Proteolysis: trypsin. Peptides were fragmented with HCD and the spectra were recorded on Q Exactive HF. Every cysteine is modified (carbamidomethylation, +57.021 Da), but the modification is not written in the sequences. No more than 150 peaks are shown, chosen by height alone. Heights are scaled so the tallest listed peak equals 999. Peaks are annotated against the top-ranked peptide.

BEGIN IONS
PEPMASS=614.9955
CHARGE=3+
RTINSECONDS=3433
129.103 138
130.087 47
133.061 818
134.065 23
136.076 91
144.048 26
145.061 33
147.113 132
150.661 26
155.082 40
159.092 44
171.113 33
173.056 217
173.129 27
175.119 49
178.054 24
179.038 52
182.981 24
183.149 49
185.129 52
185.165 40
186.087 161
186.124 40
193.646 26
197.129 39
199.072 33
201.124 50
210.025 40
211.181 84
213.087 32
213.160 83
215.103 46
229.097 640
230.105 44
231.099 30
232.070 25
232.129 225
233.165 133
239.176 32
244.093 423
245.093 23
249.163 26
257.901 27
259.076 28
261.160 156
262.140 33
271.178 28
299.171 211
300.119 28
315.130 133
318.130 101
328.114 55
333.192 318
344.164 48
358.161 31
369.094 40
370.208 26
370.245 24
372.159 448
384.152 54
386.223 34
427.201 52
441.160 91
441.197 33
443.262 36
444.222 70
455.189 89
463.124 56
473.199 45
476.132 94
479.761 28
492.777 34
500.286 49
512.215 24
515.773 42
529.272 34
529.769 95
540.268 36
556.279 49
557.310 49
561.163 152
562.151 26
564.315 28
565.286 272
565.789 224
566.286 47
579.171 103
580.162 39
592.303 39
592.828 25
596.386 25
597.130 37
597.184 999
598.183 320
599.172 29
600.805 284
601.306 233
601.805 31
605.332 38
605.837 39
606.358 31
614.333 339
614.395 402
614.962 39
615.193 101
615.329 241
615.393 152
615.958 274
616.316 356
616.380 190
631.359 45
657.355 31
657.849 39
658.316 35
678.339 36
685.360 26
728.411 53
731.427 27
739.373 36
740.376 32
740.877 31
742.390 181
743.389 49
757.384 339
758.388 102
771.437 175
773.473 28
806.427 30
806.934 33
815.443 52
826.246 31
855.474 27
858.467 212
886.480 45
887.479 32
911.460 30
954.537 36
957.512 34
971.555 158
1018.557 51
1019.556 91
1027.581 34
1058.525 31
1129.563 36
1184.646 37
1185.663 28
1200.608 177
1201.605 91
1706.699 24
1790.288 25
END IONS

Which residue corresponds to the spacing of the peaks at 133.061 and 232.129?
Gap of 99.068 observed, consistent with residue mass 99.068 for valine (V).

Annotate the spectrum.
mz,ion
133.061,y1
134.065,y1 13C
145.061,a2
173.056,b2
215.103,y2-NH3
232.129,y2
244.093,b3
299.171,int LGQ
315.130,b4
370.208,int ALGQ
384.152,b5-H2O
444.222,int PGFAA
455.189,b6-H2O
473.199,b6
512.215,b7-H2O
529.769,b12++
556.279,b13-H2O++
557.310,int PGFAAL
565.286,b13++
565.789,b13++ 13C
566.286,b13++ 13C2
600.805,b14++
601.306,b14++ 13C
601.805,b14++ 13C2
658.316,b8
739.373,b9-H2O
740.376,b9-H2O 13C
757.384,b9
758.388,b9 13C
806.427,b18++
806.934,b18++ 13C
855.474,y19-H2O++
911.460,b11
1058.525,b12
1129.563,b13
1200.608,b14
1201.605,b14 13C

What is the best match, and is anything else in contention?
DGAASAGKVPGFAALGQIVN
How sure: confident

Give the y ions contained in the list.
y1 and y2.

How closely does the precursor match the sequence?
Theory gives m/z 614.9951; the error is then +0.6 ppm.

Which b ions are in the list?
b2, b3, b4, b6, b8, b9, b11, b12, b13, b14 and b18.